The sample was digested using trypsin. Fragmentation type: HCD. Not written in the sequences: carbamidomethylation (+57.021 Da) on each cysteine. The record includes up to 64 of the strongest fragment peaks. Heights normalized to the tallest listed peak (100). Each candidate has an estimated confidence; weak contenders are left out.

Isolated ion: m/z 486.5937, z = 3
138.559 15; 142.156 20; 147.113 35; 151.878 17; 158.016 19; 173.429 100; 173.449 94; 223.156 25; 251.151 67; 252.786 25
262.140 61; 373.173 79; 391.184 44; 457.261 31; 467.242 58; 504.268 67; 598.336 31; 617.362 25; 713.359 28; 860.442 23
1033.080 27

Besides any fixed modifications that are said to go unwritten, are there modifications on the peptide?
No modifications to list.

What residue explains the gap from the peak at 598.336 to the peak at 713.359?
A gap of 115.023 fits aspartate (D), residue mass 115.027.

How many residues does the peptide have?
Length: 12 residues.

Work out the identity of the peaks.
{"y_1 +K": 147.113, "y_2 +D": 262.140, "y_3 +E": 391.184, "y_4 +I": 504.268, "y_7 +DQL": 860.442, "b_2 +HL": 251.151, "b_5 +SFI": 598.336, "b_6 +D": 713.359, "y_3-H2O": 373.173, "b_4-H2O": 467.242, "a_2": 223.156}

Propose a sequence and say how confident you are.
HLSFIDQLIEDK (prob. 99%)

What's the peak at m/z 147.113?
The ion y_1 accounts for m/z 147.113: the last residue (K), charge 1+.

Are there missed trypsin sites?
Zero.